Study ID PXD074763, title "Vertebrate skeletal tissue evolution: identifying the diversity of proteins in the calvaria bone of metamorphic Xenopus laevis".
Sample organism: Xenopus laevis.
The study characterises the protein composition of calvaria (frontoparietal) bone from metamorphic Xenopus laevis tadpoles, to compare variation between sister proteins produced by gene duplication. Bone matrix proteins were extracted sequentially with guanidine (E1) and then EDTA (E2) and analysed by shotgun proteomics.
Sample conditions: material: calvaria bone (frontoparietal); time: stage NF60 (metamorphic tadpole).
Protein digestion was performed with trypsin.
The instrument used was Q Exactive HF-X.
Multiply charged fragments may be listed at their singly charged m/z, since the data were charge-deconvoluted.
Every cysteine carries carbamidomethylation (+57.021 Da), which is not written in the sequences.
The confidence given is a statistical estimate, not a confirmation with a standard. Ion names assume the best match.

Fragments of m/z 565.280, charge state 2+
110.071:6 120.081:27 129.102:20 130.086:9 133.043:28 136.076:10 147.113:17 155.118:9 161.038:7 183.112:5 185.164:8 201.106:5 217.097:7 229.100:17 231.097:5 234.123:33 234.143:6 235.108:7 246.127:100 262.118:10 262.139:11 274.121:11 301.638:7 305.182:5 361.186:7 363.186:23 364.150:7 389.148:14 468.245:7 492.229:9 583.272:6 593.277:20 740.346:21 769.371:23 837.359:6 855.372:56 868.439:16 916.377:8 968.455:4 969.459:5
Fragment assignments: 147.11 = y(1), 234.14 = y(2), 305.18 = y(3), 468.25 = y(4), 583.27 = y(5), 769.37 = y(7), 868.44 = y(8), 262.12 = b(2), 361.19 = b(3), 129.10 = y(1)-H2O, 130.09 = y(1)-NH3, 234.12 = a(2), 120.08 = imm F, 136.08 = imm Y
Candidates:
* NFVSVDYASK: 0.99
Calculated mass: 1128.5451 Da
Explained intensity: 32%
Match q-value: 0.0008
From protein: T-kininogen 1 isoform X1 (kng1.S, A0A8J1KTU5)
Residues: 291-300
Protein's organism: Xenopus laevis
Measured neutral mass: 1128.545 Da